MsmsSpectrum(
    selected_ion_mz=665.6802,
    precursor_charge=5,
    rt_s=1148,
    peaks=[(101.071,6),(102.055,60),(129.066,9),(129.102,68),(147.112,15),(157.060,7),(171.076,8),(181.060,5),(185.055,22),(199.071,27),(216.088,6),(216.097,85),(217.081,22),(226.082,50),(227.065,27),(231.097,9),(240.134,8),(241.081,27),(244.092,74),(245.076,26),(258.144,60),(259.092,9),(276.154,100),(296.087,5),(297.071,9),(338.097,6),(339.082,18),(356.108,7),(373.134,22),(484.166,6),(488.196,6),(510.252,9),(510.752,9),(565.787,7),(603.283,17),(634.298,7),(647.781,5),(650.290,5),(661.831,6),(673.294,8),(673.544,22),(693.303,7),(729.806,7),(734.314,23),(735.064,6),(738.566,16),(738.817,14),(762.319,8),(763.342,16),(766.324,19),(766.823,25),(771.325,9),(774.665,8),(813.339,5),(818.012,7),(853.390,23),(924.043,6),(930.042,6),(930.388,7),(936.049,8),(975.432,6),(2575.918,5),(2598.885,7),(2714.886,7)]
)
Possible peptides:
#1 NEEEDQKEDEEDQNEEKGEAGKEDKDEK isolated at M+1 - 0.55
#2 NEEEDQKEDEEDQ[+0.9840]NEEKGEAGKEDKDEK - 0.30
#3 another sequence or form - 0.15
Measured neutral mass: 3323.365 Da (M+1 peak)
Peak identities, assuming the first: y1 = 147.112, y2 = 276.154, y5 = 634.298, y6 = 763.342, y9^2+ = 510.252, y11^2+ = 603.283, y15^2+ = 853.390, y17^3+ = 650.290, y18^3+ = 693.303, y20^3+ = 774.665, b2 = 244.092, b3 = 373.134, y1-18 = 129.102, y2-18 = 258.144, b2-18 = 226.082, b2-17 = 227.065, b3-17 = 356.108, b4-18 = 484.166, a2 = 216.097, int AG = 129.066, int ED-28 = 217.081, int EE-28 = 231.097, int EE-18 = 241.081, int ED = 245.076, int EE = 259.092, int EDKD = 488.196, immonium Q = 101.071, immonium E = 102.055, y9^2+ isotope = 510.752

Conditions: Organism(s): Homo sapiens. Sample details: method: strong cation exchange fractionation; extract: strong cation exchange peptide fraction; fraction: SCX fraction 3. The protease used was trypsin. Precursors were fragmented using HCD.